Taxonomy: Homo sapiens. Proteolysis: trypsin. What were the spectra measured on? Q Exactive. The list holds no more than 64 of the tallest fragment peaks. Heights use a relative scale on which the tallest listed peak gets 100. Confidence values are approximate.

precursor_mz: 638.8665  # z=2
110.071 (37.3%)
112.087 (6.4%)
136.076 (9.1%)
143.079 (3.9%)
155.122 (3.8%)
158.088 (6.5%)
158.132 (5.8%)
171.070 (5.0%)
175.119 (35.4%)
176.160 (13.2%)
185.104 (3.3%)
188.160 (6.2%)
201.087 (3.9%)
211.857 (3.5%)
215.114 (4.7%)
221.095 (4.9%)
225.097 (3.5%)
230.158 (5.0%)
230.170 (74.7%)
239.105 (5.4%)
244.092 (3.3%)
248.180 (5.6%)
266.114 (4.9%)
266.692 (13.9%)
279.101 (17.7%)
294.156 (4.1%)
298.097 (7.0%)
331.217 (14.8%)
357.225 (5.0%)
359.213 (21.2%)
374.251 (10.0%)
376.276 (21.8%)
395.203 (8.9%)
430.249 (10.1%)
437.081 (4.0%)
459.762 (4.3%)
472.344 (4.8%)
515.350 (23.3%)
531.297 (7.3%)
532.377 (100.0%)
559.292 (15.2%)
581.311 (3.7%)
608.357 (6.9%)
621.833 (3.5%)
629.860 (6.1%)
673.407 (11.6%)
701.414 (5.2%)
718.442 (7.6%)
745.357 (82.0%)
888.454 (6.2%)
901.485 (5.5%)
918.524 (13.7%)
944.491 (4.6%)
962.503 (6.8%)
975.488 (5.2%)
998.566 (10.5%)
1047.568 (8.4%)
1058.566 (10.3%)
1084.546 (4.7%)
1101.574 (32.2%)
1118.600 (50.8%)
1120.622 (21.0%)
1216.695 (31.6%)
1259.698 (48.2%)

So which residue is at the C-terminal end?
R, arginine.

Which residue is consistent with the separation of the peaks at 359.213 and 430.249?
The peaks are 71.036 apart, matching alanine (A) with residue mass 71.037.

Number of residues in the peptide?
7 residues in total.

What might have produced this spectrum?
(+229.16)-EAEADK(+229.16)R (0.90)

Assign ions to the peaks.
imm R-NH3: 112.087
y1: 175.119
tag ion: 230.170
a1: 331.217
b1: 359.213
b2: 430.249
y6^2: 459.762
y2-NH3: 515.350
a3: 531.297
y2: 532.377
b3: 559.292
precursor-H2O^2: 629.860
y4-NH3: 701.414
y4: 718.442
b5: 745.357
y6: 918.524